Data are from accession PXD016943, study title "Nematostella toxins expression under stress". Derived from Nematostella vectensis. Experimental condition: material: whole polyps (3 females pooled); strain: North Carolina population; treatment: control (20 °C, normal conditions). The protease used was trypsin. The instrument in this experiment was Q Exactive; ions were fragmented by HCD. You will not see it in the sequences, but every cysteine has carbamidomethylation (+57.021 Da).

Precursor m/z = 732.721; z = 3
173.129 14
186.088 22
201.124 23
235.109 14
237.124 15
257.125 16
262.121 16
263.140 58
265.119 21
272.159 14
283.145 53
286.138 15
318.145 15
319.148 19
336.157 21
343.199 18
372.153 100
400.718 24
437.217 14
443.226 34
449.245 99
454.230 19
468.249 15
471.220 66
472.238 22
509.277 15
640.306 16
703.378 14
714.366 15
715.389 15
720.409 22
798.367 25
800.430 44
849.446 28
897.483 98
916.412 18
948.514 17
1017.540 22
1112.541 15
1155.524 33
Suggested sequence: VAHELGIEVSYTPPGATGGVGGK (confidence 90%)
Calculated monoisotopic mass: 2195.1222 Da; Explained intensity: 36%; Bonds covered: 7 of 22; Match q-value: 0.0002; Source protein: Aerolysin-like C-terminal domain-containing protein (NEMVEDRAFT_v1g244996, A7SFW2); Organism: Nematostella vectensis; Neutral mass: 2195.141 Da
Peaks accounted for:
703.378 y9
800.430 y10
400.718 y10++
897.483 y11
449.245 y11++
437.217 b4
720.409 b7
849.446 b8
948.514 b9
343.199 y4-NH3
1017.540 b10-H2O
509.277 b10-H2O++